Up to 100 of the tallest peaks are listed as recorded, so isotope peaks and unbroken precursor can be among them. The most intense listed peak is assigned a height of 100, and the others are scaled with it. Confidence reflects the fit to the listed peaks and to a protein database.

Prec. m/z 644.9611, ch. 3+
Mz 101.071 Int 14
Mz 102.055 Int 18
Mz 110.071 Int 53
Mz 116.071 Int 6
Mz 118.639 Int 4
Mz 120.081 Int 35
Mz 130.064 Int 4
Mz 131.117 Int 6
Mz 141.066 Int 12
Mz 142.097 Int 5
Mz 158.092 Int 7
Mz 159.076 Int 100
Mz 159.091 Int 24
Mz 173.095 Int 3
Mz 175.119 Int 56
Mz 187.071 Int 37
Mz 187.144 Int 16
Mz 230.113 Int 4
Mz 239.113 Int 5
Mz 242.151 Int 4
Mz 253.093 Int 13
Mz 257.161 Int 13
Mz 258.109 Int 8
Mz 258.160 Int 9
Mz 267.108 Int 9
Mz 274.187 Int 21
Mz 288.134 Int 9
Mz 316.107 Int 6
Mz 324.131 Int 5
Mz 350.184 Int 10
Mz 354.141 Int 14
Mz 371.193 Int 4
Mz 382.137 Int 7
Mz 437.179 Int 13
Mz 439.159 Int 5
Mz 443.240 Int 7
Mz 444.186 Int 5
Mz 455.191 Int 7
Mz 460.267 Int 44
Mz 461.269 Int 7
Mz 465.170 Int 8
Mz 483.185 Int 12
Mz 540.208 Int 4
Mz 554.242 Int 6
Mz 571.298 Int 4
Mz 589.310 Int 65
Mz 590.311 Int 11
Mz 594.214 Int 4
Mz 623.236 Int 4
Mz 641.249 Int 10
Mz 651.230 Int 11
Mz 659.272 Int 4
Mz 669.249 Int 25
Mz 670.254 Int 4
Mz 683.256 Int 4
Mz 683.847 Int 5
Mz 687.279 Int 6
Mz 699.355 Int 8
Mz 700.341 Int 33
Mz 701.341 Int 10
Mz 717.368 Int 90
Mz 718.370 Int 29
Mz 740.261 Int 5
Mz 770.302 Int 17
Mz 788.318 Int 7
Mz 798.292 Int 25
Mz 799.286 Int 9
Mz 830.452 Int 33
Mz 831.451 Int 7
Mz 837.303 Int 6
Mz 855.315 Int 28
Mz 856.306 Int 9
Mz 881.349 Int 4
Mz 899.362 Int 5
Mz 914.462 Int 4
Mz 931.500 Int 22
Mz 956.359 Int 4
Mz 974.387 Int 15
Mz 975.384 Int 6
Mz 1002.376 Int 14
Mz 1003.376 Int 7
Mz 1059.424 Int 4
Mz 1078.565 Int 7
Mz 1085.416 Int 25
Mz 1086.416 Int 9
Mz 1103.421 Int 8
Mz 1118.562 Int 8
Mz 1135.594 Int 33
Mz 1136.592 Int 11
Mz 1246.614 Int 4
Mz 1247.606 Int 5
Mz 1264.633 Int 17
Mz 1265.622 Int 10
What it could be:
#1 DAETDHEGFTLQEWVR (0.99)
Precursor mass error: -1.8 ppm
Peptide ends: one end was not made by the enzyme
Stretches of unproven order: D1-A2, E3-H6
Matched peaks:
- 159.076: a2
- 717.368: y5
- 589.310: y4
- 175.119: y1
- 110.071: H immonium
- 460.267: y3
- 187.071: b2
- 120.081: F immonium
- 700.341: y5-NH3
- 830.452: y6
- 1135.594: y9
- 718.370: y5 13C
- 855.315: b8
- 669.249: b6
- 798.292: b7
- 1085.416: b10-H2O
- 159.091: W immonium
- 931.500: y7
- 274.187: y2
- 102.055: E immonium
- 1264.633: y10
- 974.387: a9
- 1002.376: b9
- 354.141: internal TDH
- 101.071: Q immonium
- 257.161: y2-NH3
- 253.093: internal DH
- 483.185: internal ETDH
- 590.311: y4 13C
- 1136.592: y9 13C
- 641.249: a6
- 350.184: y5-H2O++
- 701.341: y5-NH3 13C
- 267.108: internal HE
- 1086.416: b10-H2O 13C
- 1103.421: b10
- 699.355: y5-H2O
- 258.109: internal QE
- 1118.562: y9-NH3
- 443.240: y3-NH3
- 382.137: internal DHE
- 1078.565: y8
- 1003.376: b9 13C
- 158.092: y1-NH3
- 461.269: y3 13C
- 831.451: y6 13C
- 975.384: a9 13C
- 837.303: b8-H2O
- 444.186: internal QEW
- 324.131: internal HEG
- 439.159: internal DHEG
- 1247.606: y10-NH3
- 239.113: internal HE-CO
- 1246.614: y10-H2O
- 242.151: internal LQ
- 230.113: internal QE-CO
- 571.298: y4-H2O
- 371.193: internal LQE
- 670.254: b6 13C

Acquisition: The analysed material came from Haloferax volcanii. Recorded for this sample: material: cytoplasmic extract, nickel affinity eluate; extract: His6-tag co-affinity isolation, tryptic digest. Cleavage enzyme: trypsin. The measurements used LTQ Orbitrap Velos as the mass spectrometer and HCD for fragmentation.